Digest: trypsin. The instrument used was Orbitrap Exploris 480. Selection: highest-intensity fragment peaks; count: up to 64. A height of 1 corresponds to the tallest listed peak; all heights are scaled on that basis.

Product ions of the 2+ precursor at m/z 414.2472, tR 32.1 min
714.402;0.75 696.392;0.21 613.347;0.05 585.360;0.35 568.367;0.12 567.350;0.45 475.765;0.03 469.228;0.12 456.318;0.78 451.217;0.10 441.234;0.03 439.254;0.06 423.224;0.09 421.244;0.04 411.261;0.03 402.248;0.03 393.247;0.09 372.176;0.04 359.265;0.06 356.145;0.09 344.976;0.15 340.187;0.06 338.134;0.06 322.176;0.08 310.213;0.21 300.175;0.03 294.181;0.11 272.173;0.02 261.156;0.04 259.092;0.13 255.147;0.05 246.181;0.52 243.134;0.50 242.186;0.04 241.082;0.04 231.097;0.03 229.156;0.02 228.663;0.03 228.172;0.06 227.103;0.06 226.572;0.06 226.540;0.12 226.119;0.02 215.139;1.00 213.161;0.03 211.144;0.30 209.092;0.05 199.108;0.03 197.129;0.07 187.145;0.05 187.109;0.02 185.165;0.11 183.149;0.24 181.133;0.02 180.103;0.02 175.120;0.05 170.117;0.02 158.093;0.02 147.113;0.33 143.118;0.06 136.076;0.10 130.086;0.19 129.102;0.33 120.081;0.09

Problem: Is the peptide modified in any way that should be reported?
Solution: None.

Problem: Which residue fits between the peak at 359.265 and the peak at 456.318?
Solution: Delta = 97.053; match: proline (P) (residue mass 97.053).

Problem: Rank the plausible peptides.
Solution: LEEPIVK
Probability correct: 0.99
Not ruled out: none

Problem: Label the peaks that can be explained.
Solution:
ion	m/z
a(2)	215.139
y(4)	456.318
y(6)	714.402
y(2)	246.181
b(2)	243.134
y(5)-H2O	567.350
y(5)	585.360
y(1)	147.113
y(1)-H2O	129.102
int(PI)	211.144
int(PI-CO)	183.149
y(6)-H2O	696.392
int(PIV)	310.213
y(1)-NH3	130.086
int(EE)	259.092
b(4)	469.228
int(IV-CO)	185.165
b(4)-H2O	451.217
int(EEP)	356.145
int(EPI-H2O)	322.176
int(EPI)	340.187
int(EPIV)	439.254
y(3)	359.265
int(EEP-H2O)	338.134
int(EP)	227.103
y(2)-H2O	228.172
int(EP-H2O)	209.092
b(3)	372.176
int(EE-H2O)	241.082
int(EP-CO)	199.108
y(4)++	228.663
int(IV)	213.161
a(4)	441.234
int(EE-CO)	231.097
y(2)-NH3	229.156

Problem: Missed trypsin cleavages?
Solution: None.